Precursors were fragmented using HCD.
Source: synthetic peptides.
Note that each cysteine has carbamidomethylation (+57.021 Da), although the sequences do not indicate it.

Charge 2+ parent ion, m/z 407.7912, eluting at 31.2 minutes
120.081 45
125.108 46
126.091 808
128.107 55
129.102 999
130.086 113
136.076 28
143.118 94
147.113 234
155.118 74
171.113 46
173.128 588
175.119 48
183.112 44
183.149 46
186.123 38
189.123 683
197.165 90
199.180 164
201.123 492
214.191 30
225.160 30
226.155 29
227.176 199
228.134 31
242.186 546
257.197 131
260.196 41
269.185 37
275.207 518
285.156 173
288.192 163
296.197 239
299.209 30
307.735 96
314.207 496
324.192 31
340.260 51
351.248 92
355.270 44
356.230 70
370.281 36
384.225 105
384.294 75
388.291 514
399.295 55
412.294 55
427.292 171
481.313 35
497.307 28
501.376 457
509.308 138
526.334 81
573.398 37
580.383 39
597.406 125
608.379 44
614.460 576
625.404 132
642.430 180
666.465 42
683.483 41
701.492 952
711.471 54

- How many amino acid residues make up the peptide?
  7 amino acid residues.

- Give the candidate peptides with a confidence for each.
  1) LSLILKK (prob. 0.99)

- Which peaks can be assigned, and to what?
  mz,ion
129.102,y1-H2O
130.086,y1-NH3
147.113,y1
173.128,a2
183.112,b2-H2O
199.180,int LI-CO
201.123,b2
214.191,int LK-CO
227.176,int LI
242.186,int LK
257.197,y2-H2O
275.207,y2
296.197,b3-H2O
307.735,y5^2
314.207,b3
340.260,int LIL
351.248,y6^2
355.270,int ILK
370.281,y3-H2O
388.291,y3
399.295,a4
427.292,b4
501.376,y4
614.460,y5
683.483,y6-H2O
701.492,y6

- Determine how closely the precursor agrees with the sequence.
  The calculated m/z equals 407.7917; accordingly, the error equals -1.1 ppm.

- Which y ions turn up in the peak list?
  y1, y2, y3, y4, y5 and y6.